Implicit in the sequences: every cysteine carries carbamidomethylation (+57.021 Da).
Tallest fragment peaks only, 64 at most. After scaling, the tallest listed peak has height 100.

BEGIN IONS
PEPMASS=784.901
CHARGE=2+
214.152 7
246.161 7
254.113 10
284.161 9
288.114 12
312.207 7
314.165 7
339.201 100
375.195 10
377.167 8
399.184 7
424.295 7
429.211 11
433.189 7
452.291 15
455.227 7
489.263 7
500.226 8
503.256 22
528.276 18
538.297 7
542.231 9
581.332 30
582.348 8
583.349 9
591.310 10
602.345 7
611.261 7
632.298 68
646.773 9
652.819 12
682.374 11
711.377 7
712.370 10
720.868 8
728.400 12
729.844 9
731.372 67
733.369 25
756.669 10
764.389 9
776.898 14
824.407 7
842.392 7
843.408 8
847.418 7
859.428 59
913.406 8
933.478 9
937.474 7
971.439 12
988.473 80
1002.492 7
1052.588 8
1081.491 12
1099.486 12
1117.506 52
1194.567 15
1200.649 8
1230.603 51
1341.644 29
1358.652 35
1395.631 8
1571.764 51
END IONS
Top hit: (+26.02)-IAQLEEQVEQEAR 90%
Monoisotopic mass: 1567.7842 Da | Explained intensity: 58% | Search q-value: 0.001 | From protein: Myosin-11 (MYH11, P35749) | Position in protein: 1823-1835
What each peak is: [(246.161, "y(2)"), (339.201, "b(3)"), (375.195, "y(3)"), (424.295, "a(4)"), (452.291, "b(4)"), (503.256, "y(4)"), (581.332, "b(5)"), (632.298, "y(5)"), (731.372, "y(6)"), (842.392, "y(7)-NH3"), (859.428, "y(7)"), (971.439, "y(8)-NH3"), (988.473, "y(8)"), (1099.486, "y(9)-H2O"), (1117.506, "y(9)"), (1230.603, "y(10)"), (1341.644, "y(11)-NH3"), (1358.652, "y(11)")]

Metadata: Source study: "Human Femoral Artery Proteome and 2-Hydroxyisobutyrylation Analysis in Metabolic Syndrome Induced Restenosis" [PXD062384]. The sample is from Homo sapiens. Digestion protease: trypsin. The instrument used was timsTOF Pro. Fragments with a clear isotope pattern were recalculated as singly charged ions.